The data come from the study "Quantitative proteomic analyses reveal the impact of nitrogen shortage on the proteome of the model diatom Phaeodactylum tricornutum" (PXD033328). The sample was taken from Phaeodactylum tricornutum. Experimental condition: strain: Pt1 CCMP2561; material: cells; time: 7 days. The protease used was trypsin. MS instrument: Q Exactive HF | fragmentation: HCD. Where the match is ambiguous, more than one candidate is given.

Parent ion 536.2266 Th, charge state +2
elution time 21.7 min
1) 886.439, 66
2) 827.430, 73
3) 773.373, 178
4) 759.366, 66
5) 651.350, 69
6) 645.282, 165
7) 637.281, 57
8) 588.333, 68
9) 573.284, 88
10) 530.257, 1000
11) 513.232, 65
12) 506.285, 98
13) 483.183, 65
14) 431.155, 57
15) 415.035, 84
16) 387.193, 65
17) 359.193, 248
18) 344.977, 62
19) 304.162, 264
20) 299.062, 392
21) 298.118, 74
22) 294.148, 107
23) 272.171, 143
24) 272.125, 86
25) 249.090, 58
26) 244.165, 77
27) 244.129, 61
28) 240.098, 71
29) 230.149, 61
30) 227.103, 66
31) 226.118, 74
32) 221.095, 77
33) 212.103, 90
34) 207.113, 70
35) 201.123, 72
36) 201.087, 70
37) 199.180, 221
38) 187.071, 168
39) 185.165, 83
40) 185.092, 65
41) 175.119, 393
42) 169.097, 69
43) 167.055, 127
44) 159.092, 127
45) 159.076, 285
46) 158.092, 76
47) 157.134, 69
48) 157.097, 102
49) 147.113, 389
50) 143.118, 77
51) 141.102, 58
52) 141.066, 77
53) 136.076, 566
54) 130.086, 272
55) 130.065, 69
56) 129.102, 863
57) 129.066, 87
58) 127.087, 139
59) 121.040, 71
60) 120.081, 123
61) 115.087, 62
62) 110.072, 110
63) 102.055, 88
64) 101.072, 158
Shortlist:
1. M[Oxidation]TWEDVM[Oxidation]K, probability 90%
Modified residues: oxidation on M1 and oxidation on M7
Molecular formula: C45H70N10O16S2
Mass error: -2.4 ppm
Matched intensity: 24%
From protein: glycine--tRNA ligase (PTTT1_LOCUS54083, A0A8J9SY75)
Protein's organism: Phaeodactylum tricornutum
Measured neutral mass: 1070.439 Da
Residues whose order the peaks leave open: M1-T2, E4-V6
Peak labels:
1) 886.439, 66 (unknown)
2) 827.430, 73 (unknown)
3) 773.373, 178 (unknown)
4) 759.366, 66 (y6-CH4SO+)
5) 651.350, 69 (unknown)
6) 645.282, 165 (unknown)
7) 637.281, 57 (y5+)
8) 588.333, 68 (unknown)
9) 573.284, 88 (y5-CH4SO+)
10) 530.257, 1000 (unknown)
11) 513.232, 65 (unknown)
12) 506.285, 98 (unknown)
13) 483.183, 65 (unknown)
14) 431.155, 57 (unknown)
15) 415.035, 84 (unknown)
16) 387.193, 65 (unknown)
17) 359.193, 248 (unknown)
18) 344.977, 62 (unknown)
19) 304.162, 264 (unknown)
20) 299.062, 392 (unknown)
21) 298.118, 74 (unknown)
22) 294.148, 107 (y2+)
23) 272.171, 143 (unknown)
24) 272.125, 86 (unknown)
25) 249.090, 58 (b2+)
26) 244.165, 77 (unknown)
27) 244.129, 61 (unknown)
28) 240.098, 71 (unknown)
29) 230.149, 61 (y2-CH4SO+)
30) 227.103, 66 (unknown)
31) 226.118, 74 (unknown)
32) 221.095, 77 (a2+)
33) 212.103, 90 (unknown)
34) 207.113, 70 (unknown)
35) 201.123, 72 (unknown)
36) 201.087, 70 (unknown)
37) 199.180, 221 (unknown)
38) 187.071, 168 (unknown)
39) 185.165, 83 (unknown)
40) 185.092, 65 (b2-CH4SO+)
41) 175.119, 393 (unknown)
42) 169.097, 69 (unknown)
43) 167.055, 127 (unknown)
44) 159.092, 127 (Imm-W)
45) 159.076, 285 (unknown)
46) 158.092, 76 (unknown)
47) 157.134, 69 (unknown)
48) 157.097, 102 (unknown)
49) 147.113, 389 (y1+)
50) 143.118, 77 (unknown)
51) 141.102, 58 (unknown)
52) 141.066, 77 (unknown)
53) 136.076, 566 (unknown)
54) 130.086, 272 (y1-NH3+)
55) 130.065, 69 (unknown)
56) 129.102, 863 (y1-H2O+)
57) 129.066, 87 (unknown)
58) 127.087, 139 (unknown)
59) 121.040, 71 (unknown)
60) 120.081, 123 (unknown)
61) 115.087, 62 (unknown)
62) 110.072, 110 (unknown)
63) 102.055, 88 (Imm-E)
64) 101.072, 158 (unknown)